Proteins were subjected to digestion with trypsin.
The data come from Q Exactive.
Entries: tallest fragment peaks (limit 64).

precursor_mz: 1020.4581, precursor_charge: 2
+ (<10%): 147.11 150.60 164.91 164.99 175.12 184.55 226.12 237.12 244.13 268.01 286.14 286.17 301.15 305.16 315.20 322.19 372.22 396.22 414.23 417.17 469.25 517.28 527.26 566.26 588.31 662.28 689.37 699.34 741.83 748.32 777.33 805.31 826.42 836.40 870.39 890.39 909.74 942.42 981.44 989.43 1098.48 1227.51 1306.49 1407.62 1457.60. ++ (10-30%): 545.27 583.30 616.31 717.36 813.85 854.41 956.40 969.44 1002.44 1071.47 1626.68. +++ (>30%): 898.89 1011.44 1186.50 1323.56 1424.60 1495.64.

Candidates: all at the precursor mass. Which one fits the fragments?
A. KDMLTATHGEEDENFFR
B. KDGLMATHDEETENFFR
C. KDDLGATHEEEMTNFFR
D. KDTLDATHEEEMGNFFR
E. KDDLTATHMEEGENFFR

Answer: B
b and y ions that find a matching peak: 8 for A, 28 for B, 8 for C, 8 for D and 8 for E.

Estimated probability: 99%
Peak identities: 175.12 -> y1 +R, 322.19 -> y2 +F, 469.25 -> y3 +F, 583.30 -> y4 +N, 942.42 -> y7 +ETE, 1071.47 -> y8 +E, 1186.50 -> y9 +D, 1323.56 -> y10 +H, 662.28 -> y10^2+, 1424.60 -> y11 +T, 1495.64 -> y12 +A, 748.32 -> y12^2+, 1626.68 -> y13 +M, 813.85 -> y13^2+, 870.39 -> y14^2+ +L, 898.89 -> y15^2+ +G, 956.40 -> y16^2+ +D, 244.13 -> b2 +KD, 301.15 -> b3 +G, 414.23 -> b4 +L, 545.27 -> b5 +M, 616.31 -> b6 +A, 717.36 -> b7 +T, 854.41 -> b8 +H, 969.44 -> b9 +D, 1098.48 -> b10 +E, 1227.51 -> b11 +E, 1457.60 -> b13 +TE, 305.16 -> y2-NH3, 566.26 -> y4-NH3, 890.39 -> y15-NH3^2+, 226.12 -> b2-H2O, 396.22 -> b4-H2O, 527.26 -> b5-H2O, 699.34 -> b7-H2O, 836.40 -> b8-H2O, 777.33 -> b14-H2O^2+, 517.28 -> a5, 689.37 -> a7, 826.42 -> a8, 1011.44 -> parent-H2O^2+, 286.14 -> int(DGL)